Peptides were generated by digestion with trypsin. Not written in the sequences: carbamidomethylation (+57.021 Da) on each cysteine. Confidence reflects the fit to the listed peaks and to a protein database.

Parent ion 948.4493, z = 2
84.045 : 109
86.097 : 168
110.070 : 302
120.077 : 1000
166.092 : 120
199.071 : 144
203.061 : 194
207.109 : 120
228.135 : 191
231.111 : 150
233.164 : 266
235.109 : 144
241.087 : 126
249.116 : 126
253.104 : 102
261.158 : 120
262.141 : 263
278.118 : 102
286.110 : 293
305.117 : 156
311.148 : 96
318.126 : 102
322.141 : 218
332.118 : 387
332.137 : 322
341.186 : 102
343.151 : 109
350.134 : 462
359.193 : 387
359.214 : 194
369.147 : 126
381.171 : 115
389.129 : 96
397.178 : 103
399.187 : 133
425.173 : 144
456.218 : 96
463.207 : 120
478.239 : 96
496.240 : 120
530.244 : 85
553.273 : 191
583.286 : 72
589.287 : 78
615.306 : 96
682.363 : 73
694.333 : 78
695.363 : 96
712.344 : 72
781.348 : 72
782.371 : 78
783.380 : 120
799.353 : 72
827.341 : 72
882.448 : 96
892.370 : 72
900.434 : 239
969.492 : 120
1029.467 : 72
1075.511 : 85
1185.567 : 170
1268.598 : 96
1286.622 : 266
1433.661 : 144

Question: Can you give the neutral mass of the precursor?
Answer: M = (m/z − 1.00728) × 2 = 1894.884 Da.

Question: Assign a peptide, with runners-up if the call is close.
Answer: {"DSFLFTSESVTEGHPDK": "99%"}

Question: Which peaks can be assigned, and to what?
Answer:
Imm-E-H2O	84.045
Imm-L/I	86.097
Imm-H	110.070
b2	203.061
y2	262.141
int TSE	318.126
a3	322.141
b3-H2O	332.118
y3-H2O	341.186
b3	350.134
y3	359.193
int TEGH	425.173
b4	463.207
y4-H2O	478.239
y4	496.240
y5	553.273
y7	783.380
y8	882.448
y9	969.492
y11	1185.567
y12-H2O	1268.598
y12	1286.622
y13	1433.661

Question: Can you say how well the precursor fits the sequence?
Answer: m/z (calc) = 948.4365; error = +13.5 ppm.